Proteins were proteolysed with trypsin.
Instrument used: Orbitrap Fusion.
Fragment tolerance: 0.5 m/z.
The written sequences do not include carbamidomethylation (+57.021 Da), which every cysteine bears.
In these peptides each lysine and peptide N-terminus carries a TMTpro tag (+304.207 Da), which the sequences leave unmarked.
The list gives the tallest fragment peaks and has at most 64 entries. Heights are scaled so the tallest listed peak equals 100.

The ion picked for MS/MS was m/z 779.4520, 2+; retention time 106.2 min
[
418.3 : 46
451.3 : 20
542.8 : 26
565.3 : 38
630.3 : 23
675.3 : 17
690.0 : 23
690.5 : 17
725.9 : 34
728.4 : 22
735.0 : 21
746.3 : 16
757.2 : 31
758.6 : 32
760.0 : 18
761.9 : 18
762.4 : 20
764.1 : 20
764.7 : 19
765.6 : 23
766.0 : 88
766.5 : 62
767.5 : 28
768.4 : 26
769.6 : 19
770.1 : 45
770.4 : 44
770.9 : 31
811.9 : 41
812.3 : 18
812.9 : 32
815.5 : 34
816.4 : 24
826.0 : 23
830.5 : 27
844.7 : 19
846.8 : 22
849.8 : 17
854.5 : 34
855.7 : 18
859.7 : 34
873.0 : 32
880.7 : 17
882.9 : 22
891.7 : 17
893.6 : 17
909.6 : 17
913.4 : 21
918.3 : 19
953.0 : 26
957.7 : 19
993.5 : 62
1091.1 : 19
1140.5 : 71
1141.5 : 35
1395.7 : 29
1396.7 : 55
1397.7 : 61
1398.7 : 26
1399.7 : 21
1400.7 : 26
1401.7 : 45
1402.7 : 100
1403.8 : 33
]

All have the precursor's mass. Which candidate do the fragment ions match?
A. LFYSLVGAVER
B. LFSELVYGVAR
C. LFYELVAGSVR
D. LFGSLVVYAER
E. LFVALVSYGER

LFYSLVGAVER, labeled A. Compare the matched b and y ions: 8 for A, 4 for B, 6 for C, 5 for D and 5 for E.

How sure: 98%
Marked peaks:
* 630.3 = y6
* 830.5 = y8
* 993.5 = y9
* 1140.5 = y10
* 418.3 = b1
* 565.3 = b2
* 728.4 = b3
* 815.5 = b4
* 770.4 = prec-H2O(2+)
* 1141.5 = y10 isotope